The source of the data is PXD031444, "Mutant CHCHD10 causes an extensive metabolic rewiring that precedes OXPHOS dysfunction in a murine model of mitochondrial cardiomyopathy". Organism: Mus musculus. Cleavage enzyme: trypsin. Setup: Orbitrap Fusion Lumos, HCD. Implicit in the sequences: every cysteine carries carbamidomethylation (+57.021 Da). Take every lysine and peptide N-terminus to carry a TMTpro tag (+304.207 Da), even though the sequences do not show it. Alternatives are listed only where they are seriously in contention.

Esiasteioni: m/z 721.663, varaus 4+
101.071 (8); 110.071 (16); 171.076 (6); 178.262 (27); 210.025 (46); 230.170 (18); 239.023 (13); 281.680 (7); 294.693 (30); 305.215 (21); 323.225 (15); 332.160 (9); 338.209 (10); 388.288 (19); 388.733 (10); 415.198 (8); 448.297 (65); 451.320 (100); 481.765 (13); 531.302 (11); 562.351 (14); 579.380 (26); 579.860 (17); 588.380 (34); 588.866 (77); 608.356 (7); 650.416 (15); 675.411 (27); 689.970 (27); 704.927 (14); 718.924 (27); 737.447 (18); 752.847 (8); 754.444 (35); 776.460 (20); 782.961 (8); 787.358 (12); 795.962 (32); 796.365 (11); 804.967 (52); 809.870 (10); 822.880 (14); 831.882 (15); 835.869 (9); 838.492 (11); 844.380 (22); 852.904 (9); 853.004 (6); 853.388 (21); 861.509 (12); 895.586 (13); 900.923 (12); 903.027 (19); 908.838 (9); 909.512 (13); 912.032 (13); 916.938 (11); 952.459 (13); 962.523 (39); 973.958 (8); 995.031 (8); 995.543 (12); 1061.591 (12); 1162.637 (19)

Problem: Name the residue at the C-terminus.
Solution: The residue is lysine (K).

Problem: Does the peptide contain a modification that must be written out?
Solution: No, there is none to report.

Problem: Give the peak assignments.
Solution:
* 110.071 = imm(H)
* 294.693 = y2++
* 305.215 = intact tag
* 332.160 = int PYA
* 338.209 = y3++
* 388.733 = y4++
* 448.297 = b3++
* 451.320 = y1+
* 481.765 = y6++
* 531.302 = y7++
* 579.860 = b6-H2O++
* 588.380 = y2+
* 588.866 = b6++
* 675.411 = y3+
* 718.924 = b8++
* 754.444 = b9++
* 776.460 = y4+
* 795.962 = b10-H2O++
* 804.967 = b10++
* 861.509 = b11++
* 895.586 = b3+
* 903.027 = b12-H2O++
* 912.032 = b12++
* 962.523 = y6+
* 995.031 = y16++
* 1061.591 = y7+
* 1162.637 = y8+

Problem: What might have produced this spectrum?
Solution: GTKPPSPYATITVGETSHK (99%)

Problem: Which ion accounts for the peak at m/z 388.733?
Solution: The annotation at m/z 388.733 is y4++, which stands for the last 4 residues (TSHK), charge 2+.

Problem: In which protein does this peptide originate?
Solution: Extended synaptotagmin-1 (Esyt1, Q3U7R1), residues 802 to 820.

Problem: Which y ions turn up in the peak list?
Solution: y1, y2, y3, y4, y6, y7, y8 and y16.

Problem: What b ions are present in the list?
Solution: b3, b6, b8, b9, b10, b11 and b12.